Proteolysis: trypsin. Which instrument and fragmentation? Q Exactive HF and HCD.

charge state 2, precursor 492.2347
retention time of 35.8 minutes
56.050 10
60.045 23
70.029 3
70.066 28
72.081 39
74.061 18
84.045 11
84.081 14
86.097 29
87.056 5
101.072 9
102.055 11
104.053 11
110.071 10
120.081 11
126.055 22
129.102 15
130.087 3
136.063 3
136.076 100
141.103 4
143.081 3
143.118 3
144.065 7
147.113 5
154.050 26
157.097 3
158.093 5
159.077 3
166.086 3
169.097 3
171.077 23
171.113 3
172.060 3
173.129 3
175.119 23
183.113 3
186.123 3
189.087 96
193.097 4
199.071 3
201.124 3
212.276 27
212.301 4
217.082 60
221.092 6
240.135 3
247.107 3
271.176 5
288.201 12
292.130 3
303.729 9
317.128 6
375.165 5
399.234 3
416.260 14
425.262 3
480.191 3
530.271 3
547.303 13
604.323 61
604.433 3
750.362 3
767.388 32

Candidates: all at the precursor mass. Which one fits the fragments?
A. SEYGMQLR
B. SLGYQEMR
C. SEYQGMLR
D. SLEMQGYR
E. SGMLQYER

Answer: A
Per candidate, the matched b and y ions number 7 for A, 2 for B, 5 for C, 2 for D and 1 for E.

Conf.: 99%
Labelled peaks:
  175.119 y1
  288.201 y2
  416.260 y3
  547.303 y4
  604.323 y5
  767.388 y6
  217.082 b2
  158.093 y1-NH3
  271.176 y2-NH3
  399.234 y3-NH3
  530.271 y4-NH3
  750.362 y6-NH3
  199.071 b2-H2O
  60.045 a1
  189.087 a2
  193.097 internal-YG-CO
  221.092 internal-YG
  317.128 internal-GMQ
  480.191 internal-YGMQ
  84.045 Imm-E-H2O
  86.097 Imm-L/I
  101.072 Imm-Q
  102.055 Imm-E
  104.053 Imm-M
  136.076 Imm-Y